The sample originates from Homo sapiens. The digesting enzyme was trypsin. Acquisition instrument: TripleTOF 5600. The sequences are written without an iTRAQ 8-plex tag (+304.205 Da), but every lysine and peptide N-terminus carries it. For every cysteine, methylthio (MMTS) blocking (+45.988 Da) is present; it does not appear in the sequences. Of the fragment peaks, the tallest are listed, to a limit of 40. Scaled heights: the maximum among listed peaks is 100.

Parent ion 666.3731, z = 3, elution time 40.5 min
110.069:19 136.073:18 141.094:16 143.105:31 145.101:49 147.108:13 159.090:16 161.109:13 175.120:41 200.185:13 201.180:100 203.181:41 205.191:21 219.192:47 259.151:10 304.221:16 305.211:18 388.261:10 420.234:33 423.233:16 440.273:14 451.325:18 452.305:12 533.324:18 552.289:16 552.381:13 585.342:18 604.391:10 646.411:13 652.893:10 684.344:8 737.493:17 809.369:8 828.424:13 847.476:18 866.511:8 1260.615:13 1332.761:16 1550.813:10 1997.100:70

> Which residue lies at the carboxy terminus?
R (arginine).

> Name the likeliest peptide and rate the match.
KGNFNYIEFTR [confident, 99%]

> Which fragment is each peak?
136.073 [Imm-Y] | 175.120 [y1] | 305.211 [whole tag] | 423.233 [y3] | 585.342 [b5^2] | 828.424 [y6] | 1260.615 [y10] | 1332.761 [b6] | 1997.100 [parent]

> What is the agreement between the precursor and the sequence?
From the calculated m/z, 666.3737, an error of -0.8 ppm follows.

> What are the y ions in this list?
y1, y3, y6 and y10.

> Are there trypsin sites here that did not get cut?
1, namely after K1.